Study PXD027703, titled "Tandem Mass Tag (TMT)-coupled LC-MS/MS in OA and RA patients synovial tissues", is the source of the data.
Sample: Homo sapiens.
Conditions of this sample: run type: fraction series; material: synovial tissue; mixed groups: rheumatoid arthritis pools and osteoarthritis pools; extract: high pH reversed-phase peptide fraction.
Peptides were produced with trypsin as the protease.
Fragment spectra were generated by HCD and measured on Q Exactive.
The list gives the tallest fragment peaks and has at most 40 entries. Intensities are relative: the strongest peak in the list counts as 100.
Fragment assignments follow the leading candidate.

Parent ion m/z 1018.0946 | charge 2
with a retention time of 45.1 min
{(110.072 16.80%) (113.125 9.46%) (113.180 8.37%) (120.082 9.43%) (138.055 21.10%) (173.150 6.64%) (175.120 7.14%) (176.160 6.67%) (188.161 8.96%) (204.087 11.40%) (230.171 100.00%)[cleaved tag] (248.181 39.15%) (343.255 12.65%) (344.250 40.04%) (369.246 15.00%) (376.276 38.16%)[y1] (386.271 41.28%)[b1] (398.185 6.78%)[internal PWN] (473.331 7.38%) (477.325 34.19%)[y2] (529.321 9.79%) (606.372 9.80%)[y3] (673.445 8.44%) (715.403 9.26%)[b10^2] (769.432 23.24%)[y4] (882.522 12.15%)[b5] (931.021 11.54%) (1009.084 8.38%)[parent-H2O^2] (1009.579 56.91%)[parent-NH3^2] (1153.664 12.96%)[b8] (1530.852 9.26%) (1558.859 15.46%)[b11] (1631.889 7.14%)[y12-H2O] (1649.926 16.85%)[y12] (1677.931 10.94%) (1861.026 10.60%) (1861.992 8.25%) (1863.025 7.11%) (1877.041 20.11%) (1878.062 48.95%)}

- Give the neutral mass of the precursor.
  (m/z − 1.00728) × 2 = 2034.175 Da.

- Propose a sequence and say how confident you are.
  (tmt)-RPWNVASLIYETK(tmt)
ID confidence: almost certain, 99%